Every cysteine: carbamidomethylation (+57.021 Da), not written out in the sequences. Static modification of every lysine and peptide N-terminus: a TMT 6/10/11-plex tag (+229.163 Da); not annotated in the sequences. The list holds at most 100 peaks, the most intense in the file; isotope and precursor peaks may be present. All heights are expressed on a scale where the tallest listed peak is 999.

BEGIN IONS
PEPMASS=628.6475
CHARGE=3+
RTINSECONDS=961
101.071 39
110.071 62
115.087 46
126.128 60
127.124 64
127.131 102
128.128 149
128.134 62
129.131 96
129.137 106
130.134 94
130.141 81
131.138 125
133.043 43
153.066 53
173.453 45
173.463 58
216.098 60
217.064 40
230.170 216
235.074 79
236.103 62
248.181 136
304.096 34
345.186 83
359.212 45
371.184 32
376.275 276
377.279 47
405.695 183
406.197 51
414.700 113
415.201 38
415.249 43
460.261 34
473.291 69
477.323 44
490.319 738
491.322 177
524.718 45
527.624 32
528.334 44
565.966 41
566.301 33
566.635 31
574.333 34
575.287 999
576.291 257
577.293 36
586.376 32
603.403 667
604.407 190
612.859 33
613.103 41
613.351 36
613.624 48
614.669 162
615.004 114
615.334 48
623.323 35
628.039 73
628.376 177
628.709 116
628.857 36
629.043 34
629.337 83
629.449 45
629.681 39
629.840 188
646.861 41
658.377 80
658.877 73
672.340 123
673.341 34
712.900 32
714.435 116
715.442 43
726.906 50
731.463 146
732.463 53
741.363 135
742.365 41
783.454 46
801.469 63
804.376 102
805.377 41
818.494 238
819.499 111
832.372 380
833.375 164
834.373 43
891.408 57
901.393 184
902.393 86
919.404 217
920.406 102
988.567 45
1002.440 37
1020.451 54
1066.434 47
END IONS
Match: ETDPCSM(ox)SQLNK
Match confidence: 99%
Modifications: oxidation on M7; Formula: C71[13C]8H132N18[15N]2O28S2; Theoretical neutral mass: 1882.9170 Da; Error: +1.9 ppm; Cleavages seen: 11 of 11; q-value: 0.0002; Organism: Homo sapiens; Precursor neutral mass: 1882.921 Da
Interpreted peaks:
- 376.275: y1
- 490.319: y2
- 603.403: y3
- 731.463: y4
- 818.494: y5
- 359.212: b1
- 460.261: b2
- 575.287: b3
- 672.340: b4
- 832.372: b5
- 919.404: b6
- 1066.434: b7
- 473.291: y2-NH3
- 586.376: y3-NH3
- 714.435: y4-NH3
- 801.469: y5-NH3
- 988.567: y7-CH4SO
- 901.393: b6-H2O
- 1002.440: b7-CH4SO
- 804.376: a5
- 891.408: a6
- 216.098: int SQ
- 217.064: int SM(ox)-H2O
- 235.074: int SM(ox)
- 101.071: Q immonium
- 133.043: C(cam) immonium
- 230.170: tag ion
- 126.128: reporter
- 127.124: reporter
- 127.131: reporter
- 128.128: reporter
- 128.134: reporter
- 129.131: reporter
- 129.137: reporter
- 130.134: reporter
- 130.141: reporter
- 131.138: reporter
- 377.279: y1 iso1
- 491.322: y2 iso1
- 576.291: b3 iso1
- 577.293: b3 iso2
- 604.407: y3 iso1
- 673.341: b4 iso1
- 715.442: y4-NH3 iso1
- 732.463: y4 iso1
- 805.377: a5 iso1
- 819.499: y5 iso1
- 833.375: b5 iso1
- 834.373: b5 iso2
- 902.393: b6-H2O iso1
- 920.406: b6 iso1

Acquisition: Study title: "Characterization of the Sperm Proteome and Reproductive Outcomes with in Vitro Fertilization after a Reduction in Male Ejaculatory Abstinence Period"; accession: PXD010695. Organism: Homo sapiens. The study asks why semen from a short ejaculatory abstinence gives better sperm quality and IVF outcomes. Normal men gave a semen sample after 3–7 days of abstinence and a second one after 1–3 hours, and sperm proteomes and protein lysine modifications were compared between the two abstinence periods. Conditions of this sample: material: sperm from semen; clinical group: normal. The protease here was trypsin. Fragmentation by HCD; spectra measured on Orbitrap Fusion.